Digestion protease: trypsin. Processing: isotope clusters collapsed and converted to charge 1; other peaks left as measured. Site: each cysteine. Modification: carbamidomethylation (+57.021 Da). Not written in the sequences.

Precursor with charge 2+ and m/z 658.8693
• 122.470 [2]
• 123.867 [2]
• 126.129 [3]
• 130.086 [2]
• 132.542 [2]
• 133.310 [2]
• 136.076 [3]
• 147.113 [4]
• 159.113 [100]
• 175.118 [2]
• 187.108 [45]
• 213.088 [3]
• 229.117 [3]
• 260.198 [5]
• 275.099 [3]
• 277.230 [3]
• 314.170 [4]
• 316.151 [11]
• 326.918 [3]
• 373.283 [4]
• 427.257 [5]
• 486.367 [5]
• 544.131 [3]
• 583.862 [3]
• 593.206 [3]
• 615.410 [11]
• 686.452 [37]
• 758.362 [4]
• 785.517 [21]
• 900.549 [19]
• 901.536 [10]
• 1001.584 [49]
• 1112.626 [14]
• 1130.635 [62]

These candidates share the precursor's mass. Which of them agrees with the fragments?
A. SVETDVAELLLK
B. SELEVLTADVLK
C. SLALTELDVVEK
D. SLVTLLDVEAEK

It is A, SVETDVAELLLK. b and y ions matched in the spectrum: 12 for A, 2 for B, 1 for C and 1 for D.

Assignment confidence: very strong
Annotation: 147.113 (y(1)), 260.198 (y(2)), 373.283 (y(3)), 486.367 (y(4)), 615.410 (y(5)), 686.452 (y(6)), 785.517 (y(7)), 900.549 (y(8)), 1001.584 (y(9)), 1130.635 (y(10)), 187.108 (b(2)), 316.151 (b(3)), 130.086 (y(1)-17), 1112.626 (y(10)-18), 159.113 (a(2)), 229.117 (int VE), 314.170 (int AEL), 427.257 (int AELL)